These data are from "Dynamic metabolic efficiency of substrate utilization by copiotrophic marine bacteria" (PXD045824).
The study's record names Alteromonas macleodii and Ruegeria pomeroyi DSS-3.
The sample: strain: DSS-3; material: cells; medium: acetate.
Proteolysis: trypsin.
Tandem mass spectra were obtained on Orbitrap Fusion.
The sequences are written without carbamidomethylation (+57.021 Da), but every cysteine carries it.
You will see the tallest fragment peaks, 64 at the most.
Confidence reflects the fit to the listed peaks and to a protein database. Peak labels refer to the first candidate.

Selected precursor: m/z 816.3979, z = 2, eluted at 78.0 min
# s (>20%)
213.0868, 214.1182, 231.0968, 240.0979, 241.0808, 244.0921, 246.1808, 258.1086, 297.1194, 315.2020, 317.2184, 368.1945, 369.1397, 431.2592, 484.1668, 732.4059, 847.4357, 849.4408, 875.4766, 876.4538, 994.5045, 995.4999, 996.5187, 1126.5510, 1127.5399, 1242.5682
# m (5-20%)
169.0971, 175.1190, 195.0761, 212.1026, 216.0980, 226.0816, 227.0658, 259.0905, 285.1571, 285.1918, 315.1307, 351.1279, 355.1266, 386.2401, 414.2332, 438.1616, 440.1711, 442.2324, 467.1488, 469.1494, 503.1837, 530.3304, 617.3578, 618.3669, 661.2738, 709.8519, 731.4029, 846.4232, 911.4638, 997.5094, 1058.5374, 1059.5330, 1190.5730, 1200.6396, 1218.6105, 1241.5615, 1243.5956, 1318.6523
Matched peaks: 240.0979 -> b2-H2O; 241.0808 -> b2-NH3; 258.1086 -> b2; 297.1194 -> b3-H2O; 315.1307 -> b3; 315.2020 -> y3; 386.2401 -> y4; 876.4538 -> y8; 1218.6105 -> y11
Shortlist:
1. EQGVENVDFVEAPAK, probability 90%
Precursor error: -1.6 ppm
Share of listed intensity explained: 18%
Bond coverage: 6 of 14
Protein match: Methyltransferase, UbiE/COQ5 family (SPO3491, Q5LMS1)
Location: 83-97
Taxon: Ruegeria pomeroyi
Precursor neutral mass: 1630.781 Da
Residues whose order the peaks leave open: E1-Q2, E5-V7, D8-E11, P13-K15